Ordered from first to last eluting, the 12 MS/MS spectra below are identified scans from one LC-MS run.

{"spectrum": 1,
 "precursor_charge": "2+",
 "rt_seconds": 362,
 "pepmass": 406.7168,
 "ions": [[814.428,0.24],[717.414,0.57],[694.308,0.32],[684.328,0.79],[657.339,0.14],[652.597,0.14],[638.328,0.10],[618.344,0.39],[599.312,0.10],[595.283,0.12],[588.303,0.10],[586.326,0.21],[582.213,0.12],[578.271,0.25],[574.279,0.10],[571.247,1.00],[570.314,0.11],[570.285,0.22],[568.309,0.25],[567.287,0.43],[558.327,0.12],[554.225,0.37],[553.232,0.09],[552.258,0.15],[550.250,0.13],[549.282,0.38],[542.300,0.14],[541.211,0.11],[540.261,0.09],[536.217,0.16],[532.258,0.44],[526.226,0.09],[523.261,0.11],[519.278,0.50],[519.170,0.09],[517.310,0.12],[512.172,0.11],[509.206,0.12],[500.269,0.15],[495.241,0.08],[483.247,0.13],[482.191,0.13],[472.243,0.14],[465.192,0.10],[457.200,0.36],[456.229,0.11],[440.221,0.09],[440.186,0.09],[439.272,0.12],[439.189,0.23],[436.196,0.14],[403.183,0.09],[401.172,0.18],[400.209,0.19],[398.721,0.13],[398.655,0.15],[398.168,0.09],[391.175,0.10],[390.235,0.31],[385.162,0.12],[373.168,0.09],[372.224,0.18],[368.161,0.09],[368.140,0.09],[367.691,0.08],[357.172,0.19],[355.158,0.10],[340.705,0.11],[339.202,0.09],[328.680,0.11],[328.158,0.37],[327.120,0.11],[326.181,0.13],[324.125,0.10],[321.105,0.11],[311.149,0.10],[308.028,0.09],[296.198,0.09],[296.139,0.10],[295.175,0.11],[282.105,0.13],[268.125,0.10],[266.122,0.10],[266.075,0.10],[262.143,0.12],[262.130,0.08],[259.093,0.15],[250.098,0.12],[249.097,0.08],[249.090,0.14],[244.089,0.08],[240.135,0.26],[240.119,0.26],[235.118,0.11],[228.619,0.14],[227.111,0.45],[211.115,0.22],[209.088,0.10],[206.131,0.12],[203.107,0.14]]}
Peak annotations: 227.111 y2, 328.158 y3, 457.200 y4, 571.247 y5, 684.328 y6, 586.326 b5, 439.189 y4-H2O, 553.232 y5-H2O, 554.225 y5-NH3, 339.202 b3-NH3, 568.309 b5-H2O, 357.172 internal LNE
Suggested sequence: KLNETHA (near certain, 98%)
Calculated monoisotopic mass: 811.4188 Da | Share of listed intensity explained: 25%

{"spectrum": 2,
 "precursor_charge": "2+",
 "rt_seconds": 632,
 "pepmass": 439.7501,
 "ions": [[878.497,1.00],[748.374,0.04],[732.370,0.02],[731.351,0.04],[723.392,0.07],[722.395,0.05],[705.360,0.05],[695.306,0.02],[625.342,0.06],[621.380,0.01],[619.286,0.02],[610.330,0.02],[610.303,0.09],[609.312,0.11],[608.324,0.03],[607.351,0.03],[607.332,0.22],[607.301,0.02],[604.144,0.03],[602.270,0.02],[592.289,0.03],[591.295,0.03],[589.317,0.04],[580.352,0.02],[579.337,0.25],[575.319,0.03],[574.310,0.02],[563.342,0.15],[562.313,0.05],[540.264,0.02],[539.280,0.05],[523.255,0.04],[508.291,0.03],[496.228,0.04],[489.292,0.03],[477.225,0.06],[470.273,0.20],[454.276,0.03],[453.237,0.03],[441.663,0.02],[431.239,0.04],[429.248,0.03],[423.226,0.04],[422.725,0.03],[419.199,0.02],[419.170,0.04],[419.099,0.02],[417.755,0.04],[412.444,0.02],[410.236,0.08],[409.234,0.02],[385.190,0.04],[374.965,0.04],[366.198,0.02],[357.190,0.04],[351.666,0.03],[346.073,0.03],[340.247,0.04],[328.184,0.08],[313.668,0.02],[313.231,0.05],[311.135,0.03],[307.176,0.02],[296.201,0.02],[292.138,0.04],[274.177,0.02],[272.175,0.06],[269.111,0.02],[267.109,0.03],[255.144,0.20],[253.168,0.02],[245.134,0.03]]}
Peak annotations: 272.175 y2, 409.234 y3, 609.312 y5, 470.273 b4, 607.332 b5, 255.144 y2-NH3, 591.295 y5-H2O, 592.289 y5-NH3, 253.168 b2-NH3, 589.317 b5-H2O, 313.231 a3, 579.337 a5, 431.239 prec-NH3²⁺, 878.497 prec, 357.190 internal RAE
Suggested sequence: LRAEHPR (very likely, 90%)
Calculated monoisotopic mass: 877.4882 Da | Share of listed intensity explained: 53%

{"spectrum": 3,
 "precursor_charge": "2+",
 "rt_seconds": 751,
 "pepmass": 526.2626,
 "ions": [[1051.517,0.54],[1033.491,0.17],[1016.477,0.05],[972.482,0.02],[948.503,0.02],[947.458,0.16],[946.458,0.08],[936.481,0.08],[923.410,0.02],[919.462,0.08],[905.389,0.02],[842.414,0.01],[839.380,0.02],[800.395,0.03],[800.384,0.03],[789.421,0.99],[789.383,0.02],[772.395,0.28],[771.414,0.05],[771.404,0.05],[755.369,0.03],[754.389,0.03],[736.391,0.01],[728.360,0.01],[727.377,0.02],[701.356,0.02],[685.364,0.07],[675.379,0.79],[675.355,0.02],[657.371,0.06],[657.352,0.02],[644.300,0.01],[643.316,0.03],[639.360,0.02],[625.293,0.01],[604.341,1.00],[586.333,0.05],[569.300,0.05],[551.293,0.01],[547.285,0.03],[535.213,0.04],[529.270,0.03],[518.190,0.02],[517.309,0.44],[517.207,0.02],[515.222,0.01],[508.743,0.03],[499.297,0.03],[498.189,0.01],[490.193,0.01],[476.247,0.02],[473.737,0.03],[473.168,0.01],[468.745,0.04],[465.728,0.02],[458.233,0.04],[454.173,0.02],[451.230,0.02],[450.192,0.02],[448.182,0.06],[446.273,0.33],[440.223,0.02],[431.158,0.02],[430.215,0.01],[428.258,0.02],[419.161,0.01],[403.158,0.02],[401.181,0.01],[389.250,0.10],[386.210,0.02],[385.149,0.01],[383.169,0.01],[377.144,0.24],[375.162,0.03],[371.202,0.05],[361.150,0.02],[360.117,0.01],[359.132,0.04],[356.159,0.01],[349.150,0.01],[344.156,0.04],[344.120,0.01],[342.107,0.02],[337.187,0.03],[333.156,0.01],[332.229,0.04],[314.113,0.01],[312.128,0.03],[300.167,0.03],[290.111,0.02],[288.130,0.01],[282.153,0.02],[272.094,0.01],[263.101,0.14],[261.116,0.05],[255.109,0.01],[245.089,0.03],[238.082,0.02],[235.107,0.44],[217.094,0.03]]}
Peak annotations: 332.229 y3, 389.250 y4, 446.273 y5, 517.309 y6, 604.341 y7, 675.379 y8, 789.421 y9, 936.481 y10, 468.745 y10²⁺, 263.101 b2, 377.144 b3, 448.182 b4, 535.213 b5, 586.333 y7-H2O, 657.371 y8-H2O, 771.414 y9-H2O, 772.395 y9-NH3, 386.210 y9-H2O²⁺, 919.462 y10-NH3, 245.089 b2-H2O, 359.132 b3-H2O, 360.117 b3-NH3, 431.158 b4-NH3, 517.207 b5-H2O, 518.190 b5-NH3, 235.107 a2, 349.150 a3, 1051.517 prec, 300.167 internal GGGK, 333.156 internal FNA, 344.156 internal NASA
Suggested sequence: DFNASAGGGKK (near certain, 99%)
Calculated monoisotopic mass: 1050.5094 Da | Share of listed intensity explained: 76%

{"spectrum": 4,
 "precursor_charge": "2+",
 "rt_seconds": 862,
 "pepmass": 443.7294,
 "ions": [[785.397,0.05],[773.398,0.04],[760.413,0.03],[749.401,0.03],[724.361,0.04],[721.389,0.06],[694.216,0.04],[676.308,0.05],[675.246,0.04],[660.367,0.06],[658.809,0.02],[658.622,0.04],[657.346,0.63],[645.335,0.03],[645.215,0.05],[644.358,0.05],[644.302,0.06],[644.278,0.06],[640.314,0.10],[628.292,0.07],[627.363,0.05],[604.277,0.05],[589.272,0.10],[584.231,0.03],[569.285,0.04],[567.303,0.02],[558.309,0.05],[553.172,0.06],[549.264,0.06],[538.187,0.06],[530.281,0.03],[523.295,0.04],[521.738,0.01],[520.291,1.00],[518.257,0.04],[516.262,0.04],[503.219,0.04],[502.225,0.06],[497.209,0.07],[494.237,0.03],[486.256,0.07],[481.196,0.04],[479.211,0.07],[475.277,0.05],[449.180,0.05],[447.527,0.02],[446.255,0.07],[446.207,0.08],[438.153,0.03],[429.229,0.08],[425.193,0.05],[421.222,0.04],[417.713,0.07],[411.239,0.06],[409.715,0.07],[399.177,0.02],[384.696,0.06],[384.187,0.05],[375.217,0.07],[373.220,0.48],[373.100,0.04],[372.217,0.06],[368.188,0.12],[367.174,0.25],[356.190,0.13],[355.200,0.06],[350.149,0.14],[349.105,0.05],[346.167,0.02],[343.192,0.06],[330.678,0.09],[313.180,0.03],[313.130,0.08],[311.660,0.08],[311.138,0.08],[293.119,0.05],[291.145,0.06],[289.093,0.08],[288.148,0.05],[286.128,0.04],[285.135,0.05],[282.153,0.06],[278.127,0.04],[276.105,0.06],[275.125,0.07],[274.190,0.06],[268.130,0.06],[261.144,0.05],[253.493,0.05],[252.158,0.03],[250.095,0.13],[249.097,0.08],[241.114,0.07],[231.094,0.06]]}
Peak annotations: 373.220 y3, 520.291 y4, 657.346 y5, 785.397 y6, 367.174 b3, 356.190 y3-NH3, 640.314 y5-NH3, 384.696 y6-NH3²⁺, 350.149 b3-NH3, 497.209 b4-NH3
Suggested sequence: TQHFPTR (near certain, 98%)
Calculated monoisotopic mass: 885.4457 Da | Share of listed intensity explained: 39%

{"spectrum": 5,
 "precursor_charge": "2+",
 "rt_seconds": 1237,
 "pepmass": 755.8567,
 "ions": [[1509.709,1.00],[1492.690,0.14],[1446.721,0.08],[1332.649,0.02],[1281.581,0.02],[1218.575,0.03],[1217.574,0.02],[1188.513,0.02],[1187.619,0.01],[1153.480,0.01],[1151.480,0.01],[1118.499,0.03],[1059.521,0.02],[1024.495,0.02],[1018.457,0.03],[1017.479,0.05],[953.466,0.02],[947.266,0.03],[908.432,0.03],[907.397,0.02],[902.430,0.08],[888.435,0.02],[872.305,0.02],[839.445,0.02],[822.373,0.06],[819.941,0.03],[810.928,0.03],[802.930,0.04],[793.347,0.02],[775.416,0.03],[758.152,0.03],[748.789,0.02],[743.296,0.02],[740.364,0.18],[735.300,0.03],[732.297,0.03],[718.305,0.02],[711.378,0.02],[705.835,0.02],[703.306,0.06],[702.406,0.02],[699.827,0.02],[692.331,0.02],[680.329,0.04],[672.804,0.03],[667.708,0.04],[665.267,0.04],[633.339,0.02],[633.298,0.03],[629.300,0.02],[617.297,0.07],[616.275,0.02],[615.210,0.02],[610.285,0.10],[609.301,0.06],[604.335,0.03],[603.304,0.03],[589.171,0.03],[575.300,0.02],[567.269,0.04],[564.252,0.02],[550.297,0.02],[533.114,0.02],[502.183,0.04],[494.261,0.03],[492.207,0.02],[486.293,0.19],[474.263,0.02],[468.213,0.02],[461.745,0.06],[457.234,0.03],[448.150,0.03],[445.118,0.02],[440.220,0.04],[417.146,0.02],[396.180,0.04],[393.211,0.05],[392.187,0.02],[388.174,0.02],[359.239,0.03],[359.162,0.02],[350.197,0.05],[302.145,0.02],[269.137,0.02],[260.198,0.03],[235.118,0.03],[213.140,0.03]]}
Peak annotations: 260.198 y2, 486.293 y4, 633.339 y5, 902.430 y8, 1118.499 y10, 1281.581 y11, 393.211 b3, 494.261 b4, 1217.574 y11-CH4SO, 1218.575 y11-CH4SO M+1
Suggested sequence: TKYTDPDGM[Oxidation]PELK (very likely, 90%)
Calculated monoisotopic mass: 1509.7021 Da | Share of listed intensity explained: 12%

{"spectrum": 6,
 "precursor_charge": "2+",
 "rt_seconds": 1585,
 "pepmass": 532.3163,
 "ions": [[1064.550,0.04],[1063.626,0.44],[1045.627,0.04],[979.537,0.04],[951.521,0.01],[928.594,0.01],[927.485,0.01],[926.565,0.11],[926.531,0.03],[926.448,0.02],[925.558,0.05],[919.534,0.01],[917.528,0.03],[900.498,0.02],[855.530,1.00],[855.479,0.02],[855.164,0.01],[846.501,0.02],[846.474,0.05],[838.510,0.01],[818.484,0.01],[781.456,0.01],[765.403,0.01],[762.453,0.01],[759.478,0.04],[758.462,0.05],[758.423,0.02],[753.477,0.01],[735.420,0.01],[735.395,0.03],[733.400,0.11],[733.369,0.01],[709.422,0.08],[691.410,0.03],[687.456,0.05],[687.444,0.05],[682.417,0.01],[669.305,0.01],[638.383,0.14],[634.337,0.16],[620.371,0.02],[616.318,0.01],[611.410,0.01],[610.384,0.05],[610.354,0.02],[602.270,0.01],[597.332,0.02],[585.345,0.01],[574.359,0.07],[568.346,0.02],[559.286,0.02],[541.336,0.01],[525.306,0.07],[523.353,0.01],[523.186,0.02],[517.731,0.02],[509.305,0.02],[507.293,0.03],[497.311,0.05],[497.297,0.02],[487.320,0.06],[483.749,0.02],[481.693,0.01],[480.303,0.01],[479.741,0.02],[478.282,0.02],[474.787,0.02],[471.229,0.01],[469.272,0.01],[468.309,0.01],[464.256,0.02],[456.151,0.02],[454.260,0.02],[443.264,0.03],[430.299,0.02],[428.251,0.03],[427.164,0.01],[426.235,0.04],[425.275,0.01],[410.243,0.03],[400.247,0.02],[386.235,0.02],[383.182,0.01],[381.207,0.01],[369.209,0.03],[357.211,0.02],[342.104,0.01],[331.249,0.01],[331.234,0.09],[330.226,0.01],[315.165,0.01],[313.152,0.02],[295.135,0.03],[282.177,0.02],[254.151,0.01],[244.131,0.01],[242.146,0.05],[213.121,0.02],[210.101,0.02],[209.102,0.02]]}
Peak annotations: 331.234 y3, 430.299 y4, 487.320 y5, 574.359 y6, 687.444 y7, 758.462 y8, 855.530 y9, 926.565 y10, 209.102 b2, 634.337 b7, 733.400 b8, 846.474 b9, 917.528 b10, 838.510 y9-NH3, 616.318 b7-H2O, 818.484 a9, 1063.626 prec, 244.131 internal SGV, 357.211 internal LSGV, 426.235 internal PALSG, 525.306 internal PALSGV
Suggested sequence: HAPALSGVLAK (near certain, 99%)
Calculated monoisotopic mass: 1062.6186 Da | Share of listed intensity explained: 57%

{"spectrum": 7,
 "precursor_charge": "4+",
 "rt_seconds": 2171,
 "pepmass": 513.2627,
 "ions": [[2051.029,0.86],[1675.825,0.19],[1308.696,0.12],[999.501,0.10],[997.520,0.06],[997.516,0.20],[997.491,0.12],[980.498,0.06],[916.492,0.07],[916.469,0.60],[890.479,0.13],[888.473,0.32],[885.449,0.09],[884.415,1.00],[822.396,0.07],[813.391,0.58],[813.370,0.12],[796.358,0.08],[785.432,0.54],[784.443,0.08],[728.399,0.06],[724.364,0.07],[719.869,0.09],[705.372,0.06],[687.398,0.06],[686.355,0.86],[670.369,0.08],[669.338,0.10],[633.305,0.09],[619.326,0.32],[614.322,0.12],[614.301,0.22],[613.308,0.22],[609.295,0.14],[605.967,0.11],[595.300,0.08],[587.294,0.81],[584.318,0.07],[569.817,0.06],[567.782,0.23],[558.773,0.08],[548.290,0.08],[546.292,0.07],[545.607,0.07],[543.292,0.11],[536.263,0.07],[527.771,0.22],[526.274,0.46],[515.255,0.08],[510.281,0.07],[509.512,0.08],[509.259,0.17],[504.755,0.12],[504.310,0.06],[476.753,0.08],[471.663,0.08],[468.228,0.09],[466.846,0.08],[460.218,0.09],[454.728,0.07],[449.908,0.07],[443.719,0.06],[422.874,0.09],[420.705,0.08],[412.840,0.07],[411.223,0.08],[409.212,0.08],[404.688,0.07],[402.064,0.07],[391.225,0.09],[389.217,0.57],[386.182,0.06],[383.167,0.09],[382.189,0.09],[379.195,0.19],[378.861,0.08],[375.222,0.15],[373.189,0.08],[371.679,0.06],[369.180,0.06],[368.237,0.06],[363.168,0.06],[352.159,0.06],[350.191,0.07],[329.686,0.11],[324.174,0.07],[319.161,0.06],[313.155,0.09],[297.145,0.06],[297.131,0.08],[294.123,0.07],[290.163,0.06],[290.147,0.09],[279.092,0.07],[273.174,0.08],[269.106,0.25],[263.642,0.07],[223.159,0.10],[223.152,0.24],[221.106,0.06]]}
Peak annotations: 290.147 y2, 389.217 y3, 526.274 y4, 263.642 y4²⁺, 613.308 y5, 371.679 y6²⁺, 813.391 y7, 884.415 y8, 997.516 y9, 567.782 y10²⁺, 378.861 y10³⁺, 633.305 y11²⁺, 1675.825 y15, 587.294 b5, 686.355 b6, 785.432 b7, 916.469 b8, 619.326 b11²⁺, 1308.696 b12, 595.300 y5-H2O, 363.168 y6-NH3²⁺, 796.358 y7-NH3, 980.498 y9-NH3, 558.773 y10-H2O²⁺, 669.338 b6-NH3, 822.396 b15-H2O²⁺, 888.473 a8, 269.106 internal MH, 382.189 internal MHL, 411.223 internal PDVV
Suggested sequence: AFRPDVVMHLAAESHVDR (near certain, 99%)
Calculated monoisotopic mass: 2049.0214 Da | Share of listed intensity explained: 54%

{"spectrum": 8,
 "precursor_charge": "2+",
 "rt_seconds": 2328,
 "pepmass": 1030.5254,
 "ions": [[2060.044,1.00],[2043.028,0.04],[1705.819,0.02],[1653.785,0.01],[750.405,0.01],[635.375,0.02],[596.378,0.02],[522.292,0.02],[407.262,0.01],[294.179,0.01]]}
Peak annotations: 294.179 y2, 407.262 y3, 522.292 y4, 635.375 y5, 750.405 y6, 1705.819 y14, 596.378 b6, 1653.785 b15, 2060.044 prec
Suggested sequence: IAAVLQGQHDNYDIDLFK (very likely, 90%)
Calculated monoisotopic mass: 2059.0375 Da | Share of listed intensity explained: 97%

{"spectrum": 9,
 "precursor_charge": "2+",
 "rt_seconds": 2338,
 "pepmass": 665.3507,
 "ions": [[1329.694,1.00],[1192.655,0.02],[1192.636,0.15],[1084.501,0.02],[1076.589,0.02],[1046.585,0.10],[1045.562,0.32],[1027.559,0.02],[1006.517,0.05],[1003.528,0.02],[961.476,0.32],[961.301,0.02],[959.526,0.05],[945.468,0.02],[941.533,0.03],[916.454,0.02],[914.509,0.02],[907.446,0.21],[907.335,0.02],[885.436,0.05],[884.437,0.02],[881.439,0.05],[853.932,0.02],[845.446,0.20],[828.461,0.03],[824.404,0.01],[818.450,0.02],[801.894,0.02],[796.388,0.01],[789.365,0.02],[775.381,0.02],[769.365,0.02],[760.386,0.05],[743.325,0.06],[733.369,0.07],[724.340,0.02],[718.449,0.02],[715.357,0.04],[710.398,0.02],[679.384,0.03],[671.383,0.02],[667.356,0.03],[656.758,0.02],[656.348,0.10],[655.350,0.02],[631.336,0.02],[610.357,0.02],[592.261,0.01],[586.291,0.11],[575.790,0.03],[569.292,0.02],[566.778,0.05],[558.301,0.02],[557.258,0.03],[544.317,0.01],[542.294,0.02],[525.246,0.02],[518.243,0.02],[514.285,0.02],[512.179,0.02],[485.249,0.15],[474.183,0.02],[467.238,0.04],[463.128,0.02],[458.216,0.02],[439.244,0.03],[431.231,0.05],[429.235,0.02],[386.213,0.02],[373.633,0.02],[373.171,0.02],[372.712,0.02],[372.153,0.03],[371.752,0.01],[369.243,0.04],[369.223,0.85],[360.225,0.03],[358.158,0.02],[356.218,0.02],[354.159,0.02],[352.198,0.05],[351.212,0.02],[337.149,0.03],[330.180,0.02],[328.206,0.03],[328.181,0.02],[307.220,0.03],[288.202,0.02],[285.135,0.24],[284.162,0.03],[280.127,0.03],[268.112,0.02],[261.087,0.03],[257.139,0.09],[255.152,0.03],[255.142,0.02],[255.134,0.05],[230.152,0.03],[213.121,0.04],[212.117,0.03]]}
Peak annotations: 369.223 y3, 372.712 y6²⁺, 845.446 y7, 1045.562 y9, 1192.636 y10, 285.135 b2, 485.249 b4, 586.291 b5, 733.369 b6, 961.476 b8, 255.142 y2-NH3, 351.212 y3-H2O, 352.198 y3-NH3, 1027.559 y9-H2O, 514.285 y9-H2O²⁺, 354.159 b3-H2O, 467.238 b4-H2O, 715.357 b6-H2O, 569.292 b10-H2O²⁺, 257.139 a2, 558.301 a5, 656.348 prec-H2O²⁺, 1329.694 prec
Suggested sequence: HFSITFLDPPR (near certain, 99%)
Calculated monoisotopic mass: 1328.6877 Da | Share of listed intensity explained: 63%

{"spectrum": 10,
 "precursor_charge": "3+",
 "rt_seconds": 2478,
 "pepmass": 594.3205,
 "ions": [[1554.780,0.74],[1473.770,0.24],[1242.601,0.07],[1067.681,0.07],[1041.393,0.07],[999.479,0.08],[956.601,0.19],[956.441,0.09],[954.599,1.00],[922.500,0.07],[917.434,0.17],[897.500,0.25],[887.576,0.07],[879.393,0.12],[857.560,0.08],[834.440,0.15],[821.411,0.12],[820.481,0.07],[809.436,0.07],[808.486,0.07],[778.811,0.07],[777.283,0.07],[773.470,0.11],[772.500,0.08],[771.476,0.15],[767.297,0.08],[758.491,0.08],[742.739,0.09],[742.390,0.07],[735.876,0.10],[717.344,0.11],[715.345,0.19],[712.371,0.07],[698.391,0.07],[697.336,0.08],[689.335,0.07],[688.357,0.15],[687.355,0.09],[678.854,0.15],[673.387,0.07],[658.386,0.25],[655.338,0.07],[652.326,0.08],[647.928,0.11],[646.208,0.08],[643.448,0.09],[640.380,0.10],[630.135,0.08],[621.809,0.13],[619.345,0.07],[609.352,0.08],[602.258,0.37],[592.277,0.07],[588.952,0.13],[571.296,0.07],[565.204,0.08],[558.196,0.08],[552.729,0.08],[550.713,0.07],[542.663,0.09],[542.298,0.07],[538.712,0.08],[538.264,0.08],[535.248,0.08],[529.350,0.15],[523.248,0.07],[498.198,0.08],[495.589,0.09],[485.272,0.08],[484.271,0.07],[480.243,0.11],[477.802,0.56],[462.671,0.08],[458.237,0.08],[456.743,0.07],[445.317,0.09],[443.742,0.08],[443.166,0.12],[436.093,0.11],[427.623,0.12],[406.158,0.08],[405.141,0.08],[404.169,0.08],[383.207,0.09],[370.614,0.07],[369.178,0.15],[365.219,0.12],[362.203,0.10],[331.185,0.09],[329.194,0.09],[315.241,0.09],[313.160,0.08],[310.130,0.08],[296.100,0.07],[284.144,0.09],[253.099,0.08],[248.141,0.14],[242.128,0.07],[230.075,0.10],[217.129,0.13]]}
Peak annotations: 365.219 y3, 480.243 y4, 999.479 y9, 1242.601 y11, 621.809 y11²⁺, 742.390 y13²⁺, 1554.780 y14, 834.440 y15²⁺, 897.500 b8, 542.298 b10-H2O²⁺, 735.876 b14-NH3²⁺
Suggested sequence: LLAQIDKDFGSLDAFK (near certain, 99%)
Calculated monoisotopic mass: 1779.9407 Da | Share of listed intensity explained: 16%

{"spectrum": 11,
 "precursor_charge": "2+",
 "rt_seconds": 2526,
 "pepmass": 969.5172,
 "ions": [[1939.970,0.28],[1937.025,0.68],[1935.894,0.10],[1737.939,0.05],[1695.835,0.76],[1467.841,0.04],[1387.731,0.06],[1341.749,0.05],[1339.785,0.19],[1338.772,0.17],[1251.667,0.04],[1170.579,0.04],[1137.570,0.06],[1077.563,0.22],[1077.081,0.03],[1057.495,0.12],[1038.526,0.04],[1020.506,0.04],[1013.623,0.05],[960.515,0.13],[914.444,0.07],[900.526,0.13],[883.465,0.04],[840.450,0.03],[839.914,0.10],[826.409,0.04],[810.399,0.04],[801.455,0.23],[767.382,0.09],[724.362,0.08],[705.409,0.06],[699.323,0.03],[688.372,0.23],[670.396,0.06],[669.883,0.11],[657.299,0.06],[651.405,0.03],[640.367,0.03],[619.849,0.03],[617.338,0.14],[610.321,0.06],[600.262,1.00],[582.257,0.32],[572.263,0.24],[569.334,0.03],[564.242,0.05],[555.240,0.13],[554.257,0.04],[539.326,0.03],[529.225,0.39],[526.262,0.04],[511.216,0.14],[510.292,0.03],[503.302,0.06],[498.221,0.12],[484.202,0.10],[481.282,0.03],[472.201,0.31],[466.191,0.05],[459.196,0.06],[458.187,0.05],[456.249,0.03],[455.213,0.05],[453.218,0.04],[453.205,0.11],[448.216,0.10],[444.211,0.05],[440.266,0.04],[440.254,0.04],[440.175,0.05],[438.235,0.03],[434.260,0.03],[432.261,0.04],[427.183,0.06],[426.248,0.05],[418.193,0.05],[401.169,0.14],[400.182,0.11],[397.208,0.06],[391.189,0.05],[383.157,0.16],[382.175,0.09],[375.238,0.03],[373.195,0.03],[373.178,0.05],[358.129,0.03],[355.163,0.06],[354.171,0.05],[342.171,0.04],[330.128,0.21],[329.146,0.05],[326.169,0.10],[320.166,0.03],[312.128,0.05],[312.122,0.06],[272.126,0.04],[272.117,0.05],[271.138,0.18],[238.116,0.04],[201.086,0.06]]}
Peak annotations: 375.238 y3, 432.261 y4, 503.302 y5, 617.338 y6, 688.372 y7, 801.455 y8, 900.526 y9, 1013.623 y10, 1338.772 y13, 669.883 y13²⁺, 705.409 y14²⁺, 1737.939 y18, 201.086 b2, 330.128 b3, 401.169 b4, 472.201 b5, 529.225 b6, 600.262 b7, 810.399 b9, 1038.526 b11, 1137.570 b12, 312.122 b3-H2O, 383.157 b4-H2O, 511.216 b6-H2O, 582.257 b7-H2O, 1020.506 b11-H2O, 444.211 a5, 572.263 a7, 960.515 prec-H2O²⁺, 271.138 internal AAGA, 272.126 internal EAA, 326.169 internal PLD, 329.146 internal EAAG, 397.208 internal APLD, 651.405 internal PLDIVI, 1339.785 y13 M+1
Suggested sequence: AEEAAGAPLDIVIANAGVTR (near certain, 99%)
Calculated monoisotopic mass: 1937.0218 Da | Share of listed intensity explained: 50%
Another precursor seems to contribute: LMPNGGSLITMTYLGSER, charge 2, m/z 970.48; its peaks: 448.216 y4, 657.299 b7, 724.362 y6, 883.465 b9, 1057.495 y9, 1170.579 y10, 1695.835 y16

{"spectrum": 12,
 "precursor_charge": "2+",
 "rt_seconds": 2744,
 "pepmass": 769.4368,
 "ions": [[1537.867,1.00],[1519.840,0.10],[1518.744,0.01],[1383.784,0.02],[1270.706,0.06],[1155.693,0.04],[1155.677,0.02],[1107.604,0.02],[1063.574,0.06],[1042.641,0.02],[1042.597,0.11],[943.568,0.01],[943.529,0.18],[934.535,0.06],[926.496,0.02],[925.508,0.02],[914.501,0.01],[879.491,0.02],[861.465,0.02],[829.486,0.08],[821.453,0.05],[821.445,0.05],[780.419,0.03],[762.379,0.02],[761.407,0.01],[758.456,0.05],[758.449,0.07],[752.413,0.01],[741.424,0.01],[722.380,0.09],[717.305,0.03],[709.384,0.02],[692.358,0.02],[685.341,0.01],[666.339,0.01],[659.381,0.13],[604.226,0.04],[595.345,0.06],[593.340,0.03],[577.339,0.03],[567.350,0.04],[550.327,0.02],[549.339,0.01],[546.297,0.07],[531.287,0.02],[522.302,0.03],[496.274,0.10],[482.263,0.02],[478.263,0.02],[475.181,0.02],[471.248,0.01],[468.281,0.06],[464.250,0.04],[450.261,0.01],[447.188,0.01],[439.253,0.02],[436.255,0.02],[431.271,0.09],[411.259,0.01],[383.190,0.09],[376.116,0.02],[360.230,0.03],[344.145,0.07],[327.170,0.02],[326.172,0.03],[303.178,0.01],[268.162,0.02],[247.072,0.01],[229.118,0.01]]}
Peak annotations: 360.230 y3, 431.271 y4, 546.297 y5, 659.381 y6, 758.449 y7, 829.486 y8, 943.529 y9, 1042.597 y10, 1155.677 y11, 1270.706 y12, 1383.784 y13, 268.162 b3, 383.190 b4, 496.274 b5, 595.345 b6, 709.384 b7, 780.419 b8, 879.491 b9, 1107.604 b11, 741.424 y7-NH3, 925.508 y9-H2O, 926.496 y9-NH3, 478.263 b5-H2O, 577.339 b6-H2O, 692.358 b7-NH3, 468.281 a5, 567.350 a6, 1537.867 prec, 326.172 internal PLD, 439.253 internal PLDL
Suggested sequence: GPLDLVNAVLDAGRK (near certain, 99%)
Calculated monoisotopic mass: 1536.8624 Da | Share of listed intensity explained: 69%

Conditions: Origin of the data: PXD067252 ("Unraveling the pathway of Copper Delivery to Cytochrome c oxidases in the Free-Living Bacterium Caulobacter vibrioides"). The analysed material came from Caulobacter vibrioides NA1000. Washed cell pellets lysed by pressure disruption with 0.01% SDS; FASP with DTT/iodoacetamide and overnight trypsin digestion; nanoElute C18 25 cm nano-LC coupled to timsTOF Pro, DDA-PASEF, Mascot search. Sample details: strain: NA1000; material: whole cells. The peptides come from proteins digested with trypsin. The instrument was timsTOF Pro.